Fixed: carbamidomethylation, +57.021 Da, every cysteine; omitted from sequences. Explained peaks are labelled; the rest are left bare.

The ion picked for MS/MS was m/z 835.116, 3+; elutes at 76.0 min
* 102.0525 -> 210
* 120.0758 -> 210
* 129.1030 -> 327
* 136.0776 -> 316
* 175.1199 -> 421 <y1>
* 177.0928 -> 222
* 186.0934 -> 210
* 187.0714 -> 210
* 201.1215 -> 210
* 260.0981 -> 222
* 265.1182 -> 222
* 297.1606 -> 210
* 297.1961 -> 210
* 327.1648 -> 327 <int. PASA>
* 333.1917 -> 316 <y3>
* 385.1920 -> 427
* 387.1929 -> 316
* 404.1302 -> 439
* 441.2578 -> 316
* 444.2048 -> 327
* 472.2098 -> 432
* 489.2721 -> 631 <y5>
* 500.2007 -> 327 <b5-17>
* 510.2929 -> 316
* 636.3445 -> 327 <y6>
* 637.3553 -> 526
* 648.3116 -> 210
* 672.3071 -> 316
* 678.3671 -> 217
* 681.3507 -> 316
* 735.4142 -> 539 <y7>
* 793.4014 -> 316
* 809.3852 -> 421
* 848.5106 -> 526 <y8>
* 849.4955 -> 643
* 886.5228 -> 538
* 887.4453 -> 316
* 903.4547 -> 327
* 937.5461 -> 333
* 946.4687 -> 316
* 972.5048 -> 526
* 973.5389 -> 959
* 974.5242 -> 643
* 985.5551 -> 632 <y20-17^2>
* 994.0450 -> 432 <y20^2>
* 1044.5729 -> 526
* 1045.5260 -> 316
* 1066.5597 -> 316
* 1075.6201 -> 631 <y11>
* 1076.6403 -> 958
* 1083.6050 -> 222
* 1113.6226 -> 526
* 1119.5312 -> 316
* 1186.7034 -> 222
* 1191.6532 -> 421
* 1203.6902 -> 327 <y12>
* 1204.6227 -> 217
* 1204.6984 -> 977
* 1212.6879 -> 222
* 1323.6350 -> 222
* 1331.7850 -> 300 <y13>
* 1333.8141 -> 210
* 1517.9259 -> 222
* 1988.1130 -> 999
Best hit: SSDNIDTPASALKQGGILVFGVGTR
Conf.: 90%
Formula: C108H179N31O37
Calculated monoisotopic mass: 2502.3078 Da
Explained intensity: 23%
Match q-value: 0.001
Neutral mass: 2502.326 Da
Residues the ladder does not order: S1-I5, D6-L12, G15-I17, G21-V22, G23-T24

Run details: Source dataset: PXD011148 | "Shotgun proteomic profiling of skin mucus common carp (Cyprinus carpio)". The sample was sourced from Cyprinus carpio. Digestion: trypsin. Measurements were performed with TripleTOF 5600 as the instrument.